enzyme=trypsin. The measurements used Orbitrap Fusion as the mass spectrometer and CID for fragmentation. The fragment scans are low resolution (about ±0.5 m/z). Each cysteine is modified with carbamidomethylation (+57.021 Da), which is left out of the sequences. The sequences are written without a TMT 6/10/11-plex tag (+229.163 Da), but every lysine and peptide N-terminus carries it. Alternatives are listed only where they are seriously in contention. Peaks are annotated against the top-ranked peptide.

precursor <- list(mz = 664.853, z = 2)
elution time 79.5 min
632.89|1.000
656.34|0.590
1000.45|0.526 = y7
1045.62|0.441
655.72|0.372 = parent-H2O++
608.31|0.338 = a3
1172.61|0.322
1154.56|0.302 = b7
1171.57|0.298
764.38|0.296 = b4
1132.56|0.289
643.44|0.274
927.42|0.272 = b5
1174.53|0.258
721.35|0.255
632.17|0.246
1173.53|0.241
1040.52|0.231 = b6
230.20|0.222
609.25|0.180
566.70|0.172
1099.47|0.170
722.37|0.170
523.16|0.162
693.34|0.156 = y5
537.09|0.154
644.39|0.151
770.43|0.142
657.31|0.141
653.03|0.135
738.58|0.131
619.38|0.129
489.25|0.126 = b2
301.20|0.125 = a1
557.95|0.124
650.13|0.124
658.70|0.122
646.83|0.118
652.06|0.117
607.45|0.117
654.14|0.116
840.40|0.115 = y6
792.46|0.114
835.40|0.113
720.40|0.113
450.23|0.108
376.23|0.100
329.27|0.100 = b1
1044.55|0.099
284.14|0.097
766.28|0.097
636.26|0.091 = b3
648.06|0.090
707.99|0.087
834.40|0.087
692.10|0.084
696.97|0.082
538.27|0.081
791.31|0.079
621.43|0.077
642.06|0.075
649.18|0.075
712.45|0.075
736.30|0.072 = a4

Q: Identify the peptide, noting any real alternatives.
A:
  VCFQYLNR (99%)

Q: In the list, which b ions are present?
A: b1, b2, b3, b4, b5, b6 and b7.

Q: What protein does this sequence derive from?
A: Protein-arginine deiminase type-2 (PADI2, Q9Y2J8), residues 337 to 344.